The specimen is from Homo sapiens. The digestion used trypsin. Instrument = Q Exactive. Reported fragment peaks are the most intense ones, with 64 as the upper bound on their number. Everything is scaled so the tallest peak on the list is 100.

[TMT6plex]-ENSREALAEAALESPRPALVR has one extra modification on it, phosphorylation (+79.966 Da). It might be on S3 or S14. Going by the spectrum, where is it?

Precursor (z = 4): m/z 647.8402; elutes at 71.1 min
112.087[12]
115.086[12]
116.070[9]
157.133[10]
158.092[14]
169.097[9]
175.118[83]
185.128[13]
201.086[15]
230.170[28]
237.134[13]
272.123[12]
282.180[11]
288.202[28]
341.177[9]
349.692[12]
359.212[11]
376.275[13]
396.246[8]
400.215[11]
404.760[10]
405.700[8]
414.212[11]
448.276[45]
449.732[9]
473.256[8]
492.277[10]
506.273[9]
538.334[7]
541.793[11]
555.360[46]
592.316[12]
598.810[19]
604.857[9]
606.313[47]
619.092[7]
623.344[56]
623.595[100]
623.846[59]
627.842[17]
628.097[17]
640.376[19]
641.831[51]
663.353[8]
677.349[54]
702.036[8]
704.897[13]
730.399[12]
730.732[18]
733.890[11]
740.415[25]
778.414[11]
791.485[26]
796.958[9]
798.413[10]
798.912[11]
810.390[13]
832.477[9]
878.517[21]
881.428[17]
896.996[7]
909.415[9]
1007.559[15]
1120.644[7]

The answer is S3, corresponding to [TMT6plex]-ENS[Phospho]REALAEAALESPRPALVR. S3, not S14, is consistent with y8(2+) at 448.276, y12(2+) at 640.376 and y14(2+) at 740.415.

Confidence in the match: 99%
Peak annotations: y1 = 175.12 | y5 = 555.36 | y7(2+) = 404.76 | y8(2+) = 448.28 | y11(2+) = 604.86 | y12(2+) = 640.38 | y13(2+) = 704.90 | y14(2+) = 740.42 | y15(2+) = 796.96 | y16(2+) = 832.48 | y17(2+) = 897.00 | b1 = 359.21 | b2 = 473.26 | y1-17 = 158.09 | y5-17 = 538.33 | y7-17 = 791.49 | y7-17(2+) = 396.25 | y8-17 = 878.52 | y9-17 = 1007.56 | y10-17 = 1120.64 | b4-98(2+) = 349.69 | b5-98(2+) = 414.21 | b6-98(2+) = 449.73 | b7-98(2+) = 506.27 | b8-98(2+) = 541.79 | b9-98(2+) = 606.31 | b10-98(2+) = 641.83 | b11-98(2+) = 677.35 | b12-98(2+) = 733.89 | b13-98(2+) = 798.41 | parent-98(4+) = 623.34 | int AL-28 = 157.13 | int PA = 169.10 | int AL = 185.13 | int EA = 201.09 | int AEA = 272.12 | int PAL = 282.18 | imm(R-17) = 112.09 | tag ion = 230.17 | parent-98(4+) M+1 = 623.60 | parent-98(4+) M+2 = 623.85 | b13-98(2+) M+1 = 798.91